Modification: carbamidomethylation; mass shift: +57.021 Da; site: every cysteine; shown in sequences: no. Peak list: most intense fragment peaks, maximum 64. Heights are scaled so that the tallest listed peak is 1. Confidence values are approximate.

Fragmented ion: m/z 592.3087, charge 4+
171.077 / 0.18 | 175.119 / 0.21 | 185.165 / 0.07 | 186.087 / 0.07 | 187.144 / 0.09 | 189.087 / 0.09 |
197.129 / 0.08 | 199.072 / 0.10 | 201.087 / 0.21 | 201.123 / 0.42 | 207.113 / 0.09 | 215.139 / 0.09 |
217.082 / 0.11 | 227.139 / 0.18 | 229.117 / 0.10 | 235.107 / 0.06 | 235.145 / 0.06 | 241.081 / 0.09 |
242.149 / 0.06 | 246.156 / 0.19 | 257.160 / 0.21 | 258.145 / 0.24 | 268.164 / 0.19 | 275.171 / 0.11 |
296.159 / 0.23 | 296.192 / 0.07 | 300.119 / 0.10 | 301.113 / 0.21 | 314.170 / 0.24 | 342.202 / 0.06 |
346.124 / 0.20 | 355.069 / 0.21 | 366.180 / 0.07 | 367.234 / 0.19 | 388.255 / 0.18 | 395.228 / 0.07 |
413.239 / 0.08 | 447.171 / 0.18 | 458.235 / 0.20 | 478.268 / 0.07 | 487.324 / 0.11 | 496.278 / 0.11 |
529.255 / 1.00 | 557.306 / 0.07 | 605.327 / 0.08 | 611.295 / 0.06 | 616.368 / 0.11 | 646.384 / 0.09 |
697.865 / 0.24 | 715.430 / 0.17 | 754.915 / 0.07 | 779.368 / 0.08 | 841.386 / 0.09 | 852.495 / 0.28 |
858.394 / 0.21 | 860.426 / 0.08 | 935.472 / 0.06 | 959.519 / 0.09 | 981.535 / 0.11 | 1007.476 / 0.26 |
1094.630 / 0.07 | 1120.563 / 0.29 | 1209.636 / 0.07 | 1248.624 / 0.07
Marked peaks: {"275.171": "y2 +QK", "388.255": "y3 +L", "487.324": "y4 +V", "616.368": "y5 +E", "715.430": "y6 +V", "852.495": "y7 +H", "981.535": "y8 +E", "1209.636": "y10 +DL", "605.327": "y10++", "697.865": "y12++ +GQ", "201.087": "b2 +EA", "314.170": "b3 +I", "413.239": "b4 +V", "257.160": "y2-H2O", "258.145": "y2-NH3", "296.159": "b3-H2O", "395.228": "b4-H2O", "496.278": "b5-H2O", "841.386": "b8-H2O", "301.113": "int(GQD)", "342.202": "int(EVL)", "346.124": "int(SEE)", "366.180": "int(EHV)", "447.171": "int(TSEE)"}
Proposed peptides:
#1 EAIVTSEELGQDLEHVEVLQK - 0.99
Modifications: none | Molecular formula: C102H168N26O38 | Calculated monoisotopic mass: 2365.2013 Da | Mass error: +1.9 ppm | Matched intensity: 38% | Bond coverage: 12 of 20 | From protein: Spectrin alpha chain, non-erythrocytic 1 (Sptan1, P16546) | Location: 169-189 | Residues the ladder does not order: E1-A2, T5-L9, G10-Q11, D12-L13, Q20-K21

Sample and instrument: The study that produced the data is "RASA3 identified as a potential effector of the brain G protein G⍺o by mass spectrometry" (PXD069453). The sample is from Mus musculus. The sample: material: whole brain lysate immunoprecipitate; treatment: anti-Gαo IP, GTPγS; dose: 100 µM nucleotide; extract: gel plug in-gel tryptic digest. Digestion: trypsin. The mass spectrometer was Q Exactive Plus.